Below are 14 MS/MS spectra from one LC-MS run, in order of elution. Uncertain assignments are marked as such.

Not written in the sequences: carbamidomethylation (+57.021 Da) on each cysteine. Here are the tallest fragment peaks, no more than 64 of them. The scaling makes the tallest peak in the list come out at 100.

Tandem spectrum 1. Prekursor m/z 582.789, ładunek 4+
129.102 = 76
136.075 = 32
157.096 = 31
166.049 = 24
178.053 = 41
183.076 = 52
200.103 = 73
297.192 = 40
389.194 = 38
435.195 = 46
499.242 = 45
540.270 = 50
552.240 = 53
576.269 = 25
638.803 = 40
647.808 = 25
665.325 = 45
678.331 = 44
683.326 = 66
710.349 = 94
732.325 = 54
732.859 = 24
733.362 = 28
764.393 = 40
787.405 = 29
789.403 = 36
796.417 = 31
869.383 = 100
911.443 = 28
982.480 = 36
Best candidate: AQPPGQGDLVAEPAKHGEEQNR - 90%
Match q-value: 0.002 | Measured neutral mass: 2327.127 Da | Order taken from the database: A1-Q2, P3-D8, P13-A14, G17-R22
Assigned peaks:
y7 869.383
y20(3+) 710.349
b2 200.103
y12(2+) 683.326
y6 732.325
int. PPGQGD 552.240
b2-NH3 183.076
y7(2+) 435.195
y8(2+) 499.242
int. PAK 297.192
y11-H2O(2+) 638.803
y10(3+) 389.194
y14(2+) 789.403
y13(2+) isotope 733.362
y11(2+) 647.808
y13(2+) 732.859

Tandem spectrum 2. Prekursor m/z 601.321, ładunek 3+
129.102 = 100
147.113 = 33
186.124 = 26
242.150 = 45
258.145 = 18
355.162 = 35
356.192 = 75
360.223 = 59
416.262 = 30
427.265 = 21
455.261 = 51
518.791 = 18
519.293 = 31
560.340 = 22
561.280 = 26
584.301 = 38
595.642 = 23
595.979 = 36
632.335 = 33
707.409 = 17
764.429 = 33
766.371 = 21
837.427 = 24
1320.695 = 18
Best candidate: KPEQPADSGKGFTLAQK - 90%
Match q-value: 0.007 | Measured neutral mass: 1800.941 Da | Order taken from the database: P2-D7, S8-K10, T13-Q16
Assigned peaks:
y1-H2O 129.102
parent-NH3(3+) isotope 595.979
int. PEQ 355.162
y1 147.113
y7 764.429
y16(2+) 837.427
parent-NH3(3+) 595.642
y5 560.340
b7 766.371
y2-NH3 258.145
y10(2+) 518.791
y6 707.409

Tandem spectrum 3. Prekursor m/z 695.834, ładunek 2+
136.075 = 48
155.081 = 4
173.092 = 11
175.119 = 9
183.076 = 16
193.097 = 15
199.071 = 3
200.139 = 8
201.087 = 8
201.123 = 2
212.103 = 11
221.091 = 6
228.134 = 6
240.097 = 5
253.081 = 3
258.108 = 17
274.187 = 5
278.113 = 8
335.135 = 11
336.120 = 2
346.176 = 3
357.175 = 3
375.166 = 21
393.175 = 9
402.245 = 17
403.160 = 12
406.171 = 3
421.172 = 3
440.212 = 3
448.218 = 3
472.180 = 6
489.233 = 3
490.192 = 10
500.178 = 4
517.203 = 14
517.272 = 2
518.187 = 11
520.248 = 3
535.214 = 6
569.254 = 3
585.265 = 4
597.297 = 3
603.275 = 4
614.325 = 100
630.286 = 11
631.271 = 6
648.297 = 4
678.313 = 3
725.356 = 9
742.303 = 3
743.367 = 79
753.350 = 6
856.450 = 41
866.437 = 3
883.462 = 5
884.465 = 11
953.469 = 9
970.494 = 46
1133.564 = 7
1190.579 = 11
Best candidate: EAGYNIEPDQVR - 99%
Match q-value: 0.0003 | Measured neutral mass: 1389.653 Da | Order taken from the database: E1-A2
Assigned peaks:
y5 614.325
y6 743.367
Imm-Y 136.075
y8 970.494
y7 856.450
b3 258.108
y3 402.245
b2-H2O 183.076
int. GY-CO 193.097
b5-H2O 517.203
b4-H2O 403.160
int. GYN 335.135
b6-H2O 630.286
b5-NH3 518.187
a2 173.092
y10 1190.579
y6-H2O 725.356
y8-NH3 953.469
y1 175.119
a4 393.175
int. NI-CO 200.139
b2 201.087
int. YN 278.113
y9 1133.564
int. NI 228.134
b5 535.214
int. GY 221.091
b6-NH3 631.271
b3-H2O 240.097
y2 274.187
b6 648.297
int. NIE 357.175
b4 421.172
int. GYNI 448.218
int. AGYN 406.171
y5-NH3 597.297
int. PDQV 440.212
y4 517.272

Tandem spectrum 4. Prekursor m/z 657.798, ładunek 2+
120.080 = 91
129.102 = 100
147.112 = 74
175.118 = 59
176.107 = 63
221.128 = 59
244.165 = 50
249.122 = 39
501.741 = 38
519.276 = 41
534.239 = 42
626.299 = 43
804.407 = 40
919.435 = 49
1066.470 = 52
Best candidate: FTM(ox)DDGLSDAVK - 90%
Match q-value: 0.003 | Measured neutral mass: 1313.581 Da | Order taken from the database: F1-T2, D5-L7, S8-V11
Assigned peaks:
y1-H2O 129.102
Imm-F 120.080
y1 147.112
a2 221.128
y10 1066.470
y9 919.435
y5 519.276
y8 804.407
b2 249.122

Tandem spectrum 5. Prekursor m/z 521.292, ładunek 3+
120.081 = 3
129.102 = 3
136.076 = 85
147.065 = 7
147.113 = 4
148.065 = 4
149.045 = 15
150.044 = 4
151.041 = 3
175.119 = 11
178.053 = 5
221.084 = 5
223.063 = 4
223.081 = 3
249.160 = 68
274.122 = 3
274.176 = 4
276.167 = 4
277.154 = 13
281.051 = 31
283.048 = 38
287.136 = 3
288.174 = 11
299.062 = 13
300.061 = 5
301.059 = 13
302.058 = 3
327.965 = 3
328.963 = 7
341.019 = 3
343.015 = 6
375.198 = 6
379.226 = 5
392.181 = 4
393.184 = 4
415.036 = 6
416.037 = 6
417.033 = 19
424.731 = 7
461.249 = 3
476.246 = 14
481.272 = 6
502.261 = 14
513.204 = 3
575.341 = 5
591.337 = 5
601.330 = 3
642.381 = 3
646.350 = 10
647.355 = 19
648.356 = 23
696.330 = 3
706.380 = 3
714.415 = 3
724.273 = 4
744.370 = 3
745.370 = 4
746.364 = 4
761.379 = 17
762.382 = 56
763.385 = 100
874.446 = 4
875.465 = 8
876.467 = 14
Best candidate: IRPAHICLVPETR - 90%
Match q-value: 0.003 | Measured neutral mass: 1560.854 Da | Order taken from the database: I1-H5, P10-E11
Assigned peaks:
y4 502.261
b5(2+) 288.174
y1 175.119
b7(2+) 424.731
b8(2+) 481.272
b5 575.341
y2 276.167
y7 874.446
y6 714.415
y5 601.330

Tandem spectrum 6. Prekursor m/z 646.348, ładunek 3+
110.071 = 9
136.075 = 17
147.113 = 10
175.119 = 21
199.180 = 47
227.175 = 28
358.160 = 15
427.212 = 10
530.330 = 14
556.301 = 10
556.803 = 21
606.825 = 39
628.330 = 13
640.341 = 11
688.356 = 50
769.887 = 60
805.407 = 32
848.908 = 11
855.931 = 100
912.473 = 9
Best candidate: LLTAYYTGRPDAAVAAQR - 90%
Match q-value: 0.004 | Measured neutral mass: 1936.022 Da | Order taken from the database: G8-Q17
Assigned peaks:
y16(2+) 855.931
y14(2+) 769.887
y13(2+) 688.356
a2 199.180
y12(2+) 606.825
y15(2+) 805.407
b2 227.175
y1 175.119
Imm-Y 136.075
parent-H2O(3+) 640.341
y11(2+) 556.301
y17(2+) 912.473

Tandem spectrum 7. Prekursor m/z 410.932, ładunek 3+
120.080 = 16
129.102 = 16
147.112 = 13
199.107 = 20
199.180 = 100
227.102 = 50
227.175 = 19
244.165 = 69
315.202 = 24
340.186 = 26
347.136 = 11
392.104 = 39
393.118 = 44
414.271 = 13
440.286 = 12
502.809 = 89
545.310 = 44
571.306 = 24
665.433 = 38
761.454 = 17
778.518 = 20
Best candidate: LIPELPKPVPK - 99%
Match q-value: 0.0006 | Measured neutral mass: 1229.774 Da | Order taken from the database: P3-E4, P6-K7, P8-V9
Assigned peaks:
a2 199.180
y9(2+) 502.809
y2 244.165
int. PE 227.102
y6 665.433
int. IPE 340.186
y7 778.518
int. PE-CO 199.107
b2 227.175
y1-H2O 129.102
y1 147.112
y4 440.286

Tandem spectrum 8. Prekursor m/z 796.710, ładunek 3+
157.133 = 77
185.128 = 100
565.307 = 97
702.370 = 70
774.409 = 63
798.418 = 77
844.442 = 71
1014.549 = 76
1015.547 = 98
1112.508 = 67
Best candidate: LAACFM(ox)ESM(ox)STLGIAAHGYGIR - 60%
Measured neutral mass: 2387.108 Da
Assigned peaks:
b2 185.128
y5 565.307
a2 157.133
y10 1014.549
y8 844.442
y6 702.370

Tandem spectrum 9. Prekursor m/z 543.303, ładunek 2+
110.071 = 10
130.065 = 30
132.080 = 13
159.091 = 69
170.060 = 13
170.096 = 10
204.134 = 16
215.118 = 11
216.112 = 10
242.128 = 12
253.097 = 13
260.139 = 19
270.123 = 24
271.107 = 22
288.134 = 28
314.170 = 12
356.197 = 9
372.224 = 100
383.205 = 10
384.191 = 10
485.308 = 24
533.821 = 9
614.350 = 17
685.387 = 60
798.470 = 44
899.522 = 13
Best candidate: WTLPADIAAK - 40%; else TWLPADIAAK - 35%
Two adjacent residues could be the other way round.
Measured neutral mass: 1084.591 Da
Assigned peaks for the first candidate:
Imm-W 159.091
y7 685.387
y8 798.470
b2 288.134
b2-H2O 270.123
a2 260.139
y9 899.522
b3-H2O 383.205

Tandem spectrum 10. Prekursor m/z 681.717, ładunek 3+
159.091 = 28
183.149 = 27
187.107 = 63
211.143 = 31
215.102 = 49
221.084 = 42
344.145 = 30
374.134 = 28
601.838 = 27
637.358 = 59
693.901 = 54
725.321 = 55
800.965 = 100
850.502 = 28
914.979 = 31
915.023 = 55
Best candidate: DVEVTLLAPQAELHVRPR - 90%
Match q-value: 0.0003 | Measured neutral mass: 2042.129 Da | Order taken from the database: D1-V2, T5-L6, P9-R18
Assigned peaks:
y14(2+) 800.965
a2 187.107
y11(2+) 637.358
y16(2+) 915.023
y12(2+) 693.901
b2 215.102
b3 344.145
y15(2+) 850.502
y10(2+) 601.838

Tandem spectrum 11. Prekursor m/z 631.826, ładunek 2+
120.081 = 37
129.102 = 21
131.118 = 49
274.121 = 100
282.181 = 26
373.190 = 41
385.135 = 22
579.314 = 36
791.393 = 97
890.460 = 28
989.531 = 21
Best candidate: LCVVPDGDLFK - 90%
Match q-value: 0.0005 | Measured neutral mass: 1261.637 Da | Order taken from the database: L1-C2, P5-D6, G7-K11
Assigned peaks:
b2 274.121
y7 791.393
b3 373.190
Imm-F 120.081
y5 579.314
y8 890.460
int. PDGD 385.135
y9 989.531
y1-H2O 129.102

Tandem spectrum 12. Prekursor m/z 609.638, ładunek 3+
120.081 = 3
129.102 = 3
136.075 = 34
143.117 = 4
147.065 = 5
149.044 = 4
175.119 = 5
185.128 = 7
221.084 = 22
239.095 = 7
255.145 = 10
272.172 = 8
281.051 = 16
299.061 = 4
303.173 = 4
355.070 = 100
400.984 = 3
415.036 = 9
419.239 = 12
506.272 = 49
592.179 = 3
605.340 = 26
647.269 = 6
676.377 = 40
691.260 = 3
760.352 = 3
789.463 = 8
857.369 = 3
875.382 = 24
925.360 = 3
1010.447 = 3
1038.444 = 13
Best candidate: LAAEM(ox)DLDYLAVSFPR - 98%
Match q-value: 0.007 | Measured neutral mass: 1825.892 Da | Order taken from the database: L1-A2, A3-D6
Assigned peaks:
y4 506.272
y6 676.377
Imm-Y 136.075
y5 605.340
b8 875.382
b9 1038.444
y3 419.239
y2-NH3 255.145
y7 789.463
y2 272.172
b2 185.128
b6 647.269
y1 175.119
y5(2+) 303.173
Imm-F 120.081
a9 1010.447
b7 760.352
b8-H2O 857.369

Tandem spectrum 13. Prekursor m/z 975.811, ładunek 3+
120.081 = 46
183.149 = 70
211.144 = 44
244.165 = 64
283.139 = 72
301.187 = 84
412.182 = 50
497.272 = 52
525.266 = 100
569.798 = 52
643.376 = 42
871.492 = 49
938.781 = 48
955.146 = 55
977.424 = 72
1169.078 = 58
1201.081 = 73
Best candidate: LPGQEPLFSDSLELDM(ox)HEVEASLAGPK - 60%
Measured neutral mass: 2924.411 Da
Assigned peaks:
b5 525.266
y3 301.187
y22(2+) 1201.081
int. PGQ 283.139
a2 183.149
y2 244.165
y22-CH4SO(2+) 1169.078
a5 497.272
int. PGQE 412.182
y9 871.492
Imm-F 120.081
b2 211.144
y7 643.376

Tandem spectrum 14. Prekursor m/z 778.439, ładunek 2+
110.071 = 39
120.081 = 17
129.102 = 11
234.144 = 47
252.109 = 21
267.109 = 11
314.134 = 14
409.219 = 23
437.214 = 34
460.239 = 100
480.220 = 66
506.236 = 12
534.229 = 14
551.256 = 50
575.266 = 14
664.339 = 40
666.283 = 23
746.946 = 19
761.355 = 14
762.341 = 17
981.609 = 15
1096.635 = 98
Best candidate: SLRDVIALLDPESK - 60%
Measured neutral mass: 1554.863 Da
Assigned peaks:
y4 460.239
b10 1096.635
y2 234.144
b9 981.609
int. PES 314.134
y5 575.266
y1-H2O 129.102

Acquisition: Sample details: material: biological traces on historical clothing; extract: SDS-PAGE single band, trypsin digest. Protein digestion was performed with trypsin. Instrument | Orbitrap Astral.